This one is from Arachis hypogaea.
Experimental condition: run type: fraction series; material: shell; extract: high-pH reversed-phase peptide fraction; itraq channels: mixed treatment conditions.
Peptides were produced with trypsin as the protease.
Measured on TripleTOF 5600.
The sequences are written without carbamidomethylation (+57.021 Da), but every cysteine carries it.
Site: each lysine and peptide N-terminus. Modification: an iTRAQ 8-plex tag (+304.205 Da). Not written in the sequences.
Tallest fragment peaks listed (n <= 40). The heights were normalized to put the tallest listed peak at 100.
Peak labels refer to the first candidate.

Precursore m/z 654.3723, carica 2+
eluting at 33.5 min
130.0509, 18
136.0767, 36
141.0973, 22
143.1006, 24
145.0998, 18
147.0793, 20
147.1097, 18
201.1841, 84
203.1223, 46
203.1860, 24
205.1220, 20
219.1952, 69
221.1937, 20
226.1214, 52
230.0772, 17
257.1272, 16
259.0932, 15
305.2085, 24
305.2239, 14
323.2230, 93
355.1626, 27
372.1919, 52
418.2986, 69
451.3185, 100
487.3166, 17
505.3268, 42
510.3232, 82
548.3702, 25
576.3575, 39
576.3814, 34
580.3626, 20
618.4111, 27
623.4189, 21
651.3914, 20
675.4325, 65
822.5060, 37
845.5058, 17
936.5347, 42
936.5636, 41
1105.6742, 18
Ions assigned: y1 at 147.0793, y3 at 372.1919, b1 at 418.2986, b2 at 505.3268, b3 at 576.3575, b4 at 675.4325, b5 at 822.5060, b6 at 936.5347, y1-17 at 130.0509, y3-17 at 355.1626, b2-18 at 487.3166, a3 at 548.3702
Ranked matches:
1) LSAVFNPQQ (0.99)
Modifications: only the fixed ones | Calculated mass: 1306.7188 Da | Precursor mass error: +8.6 ppm | Bonds covered: 7 of 8 | From protein: Transmembrane protein (Ahy_A03g010258, A0A445DLS6) | Neutral mass: 1306.730 Da | Stretches of unproven order: P7-Q8